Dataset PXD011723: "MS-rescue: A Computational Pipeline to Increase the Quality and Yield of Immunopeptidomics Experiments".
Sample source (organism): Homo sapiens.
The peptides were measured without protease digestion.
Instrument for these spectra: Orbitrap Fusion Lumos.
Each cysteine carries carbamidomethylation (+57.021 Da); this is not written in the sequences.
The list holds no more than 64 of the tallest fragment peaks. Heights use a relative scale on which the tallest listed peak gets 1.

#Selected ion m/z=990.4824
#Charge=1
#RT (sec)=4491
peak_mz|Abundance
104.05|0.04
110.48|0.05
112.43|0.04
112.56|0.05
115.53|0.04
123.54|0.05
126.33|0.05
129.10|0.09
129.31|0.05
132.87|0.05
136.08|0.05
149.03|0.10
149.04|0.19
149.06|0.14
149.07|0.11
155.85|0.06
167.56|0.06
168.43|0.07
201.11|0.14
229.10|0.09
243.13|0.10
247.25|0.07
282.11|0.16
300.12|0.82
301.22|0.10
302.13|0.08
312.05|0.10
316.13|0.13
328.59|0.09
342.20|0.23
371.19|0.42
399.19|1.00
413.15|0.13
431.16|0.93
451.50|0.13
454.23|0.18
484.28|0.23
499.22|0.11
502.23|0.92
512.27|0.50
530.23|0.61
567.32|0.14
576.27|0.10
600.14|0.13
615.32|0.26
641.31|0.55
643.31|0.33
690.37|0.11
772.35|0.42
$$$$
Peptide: MPSDVLEVT
ID confidence: almost certain, 99%
Alternative assignments: none in contention
Chemical formula: C42H71N9O16S
Calculated mass: 989.4739 Da
Error: +1.2 ppm
Matched intensity: 69%
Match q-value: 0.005
Protein match: Eukaryotic initiation factor 4A-I (EIF4A1, P60842)
Species: Homo sapiens
Stretches of unproven order: M1-P2, V8-T9
Peaks accounted for:
104.05 → M immonium
201.11 → a2+
229.10 → b2+
282.11 → int PSD-H2O
300.12 → int PSD
302.13 → int SDV
316.13 → b3+
342.20 → int VLE
399.19 → int PSDV
413.15 → b4-H2O+
431.16 → b4+
502.23 → a5+
512.27 → int PSDVL
530.23 → b5+
615.32 → a6+
641.31 → int PSDVLE
643.31 → b6+
772.35 → b7+